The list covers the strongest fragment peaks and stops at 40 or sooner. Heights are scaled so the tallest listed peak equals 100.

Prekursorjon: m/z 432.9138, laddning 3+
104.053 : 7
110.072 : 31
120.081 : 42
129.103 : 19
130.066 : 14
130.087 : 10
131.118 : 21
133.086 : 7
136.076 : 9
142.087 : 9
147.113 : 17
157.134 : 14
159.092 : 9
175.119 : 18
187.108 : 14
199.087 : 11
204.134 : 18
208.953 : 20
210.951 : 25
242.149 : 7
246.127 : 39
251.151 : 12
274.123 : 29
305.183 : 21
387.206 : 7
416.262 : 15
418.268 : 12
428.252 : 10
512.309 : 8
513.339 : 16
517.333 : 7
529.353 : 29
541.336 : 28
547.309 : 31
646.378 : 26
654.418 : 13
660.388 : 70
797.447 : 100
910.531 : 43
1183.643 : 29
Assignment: LC[+57.0215]ILHMLLQR
Reliability: 99%
Other contenders: n/a
Chemical formula: C57H101N17O13S2
Theoretical neutral mass: 1295.7206 Da
Precursor mass error: -0.8 ppm
Protein match: Helicase, putative (Tb09.211.4430, Q38D68)
Neutral mass: 1295.720 Da
Residues the ladder does not order: M6-L7, L8-Q9
Labelled peaks: 797.45 (y6), 660.39 (y5), 910.53 (y7), 246.13 (a2), 110.07 (imm(H)), 1183.64 (y9), 274.12 (b2), 175.12 (y1), 416.26 (y3), 251.15 (internal LH), 512.31 (y8++), 104.05 (imm(M)), 242.15 (internal LQ), 387.21 (b3)

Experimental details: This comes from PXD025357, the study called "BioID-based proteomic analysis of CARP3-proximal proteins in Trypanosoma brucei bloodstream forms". This sample is of Trypanosoma brucei origin. Experimental condition: material: cells; time: bloodstream form. Digestion enzyme: trypsin. Acquisition was done on Q Exactive. Fragment m/z values are singly charged equivalents where a charge could be assigned, and as recorded otherwise.